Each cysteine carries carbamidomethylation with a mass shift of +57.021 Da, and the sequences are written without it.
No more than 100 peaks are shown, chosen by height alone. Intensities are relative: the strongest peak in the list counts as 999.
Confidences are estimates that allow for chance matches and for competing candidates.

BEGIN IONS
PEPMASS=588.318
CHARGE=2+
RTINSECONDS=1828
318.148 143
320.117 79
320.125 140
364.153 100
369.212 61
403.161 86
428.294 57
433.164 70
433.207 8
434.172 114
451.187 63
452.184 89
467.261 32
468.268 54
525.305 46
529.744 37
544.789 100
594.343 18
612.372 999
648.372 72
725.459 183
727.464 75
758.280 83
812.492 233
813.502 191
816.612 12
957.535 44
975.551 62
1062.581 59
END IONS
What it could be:
1. (ac)-ASYSLPSPIAK: 0.99
Modified residues: acetylation on the N-terminus
Intensity explained: 64%
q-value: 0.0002
Stretches of unproven order: P6-S7, P8-K11
Interpreted peaks:
612.372 → y_6
812.492 → y_8
813.502 → y_8 isotope
725.459 → y_7
364.153 → b_3
433.164 → b_4-H2O
451.187 → b_4
975.551 → y_9
369.212 → internal SPIA
1062.581 → y_10
428.294 → y_4
957.535 → y_9-H2O

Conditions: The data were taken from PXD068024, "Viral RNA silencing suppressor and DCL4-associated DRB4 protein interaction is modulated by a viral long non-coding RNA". Material from Nicotiana benthamiana was analysed. Recorded for this sample: material: leaf; treatment: TurboID-EYFP-p14 (bait); extract: streptavidin enrichment of biotinylated proteins; dose: 200 µM biotin; time: 40 h post-infiltration plus 6 h biotin; method: timsTOF Pro 2, DDA. Digestion of the proteins employed trypsin.